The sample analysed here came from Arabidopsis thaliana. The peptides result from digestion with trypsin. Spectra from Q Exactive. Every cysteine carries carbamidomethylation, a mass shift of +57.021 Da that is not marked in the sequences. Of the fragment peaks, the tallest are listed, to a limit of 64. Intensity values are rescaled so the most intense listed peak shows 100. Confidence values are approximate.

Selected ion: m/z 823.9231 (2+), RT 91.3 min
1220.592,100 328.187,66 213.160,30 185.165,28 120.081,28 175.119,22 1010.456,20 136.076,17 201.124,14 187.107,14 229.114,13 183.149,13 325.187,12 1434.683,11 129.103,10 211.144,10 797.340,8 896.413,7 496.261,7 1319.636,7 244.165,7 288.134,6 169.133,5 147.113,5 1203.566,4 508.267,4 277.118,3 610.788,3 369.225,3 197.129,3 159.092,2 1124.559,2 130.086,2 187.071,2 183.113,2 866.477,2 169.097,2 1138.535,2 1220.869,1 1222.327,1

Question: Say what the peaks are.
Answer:
  120.081 imm F
  159.092 imm W
  169.133 int VP-CO
  175.119 y1
  183.149 int PL-CO
  185.165 a2
  197.129 int VP
  211.144 int PL
  213.160 b2
  325.187 int PLN
  328.187 b3
  508.267 y3
  797.340 y5
  896.413 y6
  1010.456 y7
  1203.566 y9-NH3
  1220.592 y9
  1434.683 y11

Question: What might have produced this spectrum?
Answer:
* VLDVPLNVCEWFR (99%)

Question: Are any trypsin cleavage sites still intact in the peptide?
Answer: Zero.

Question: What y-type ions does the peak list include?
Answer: y1, y3, y5, y6, y7, y9 and y11.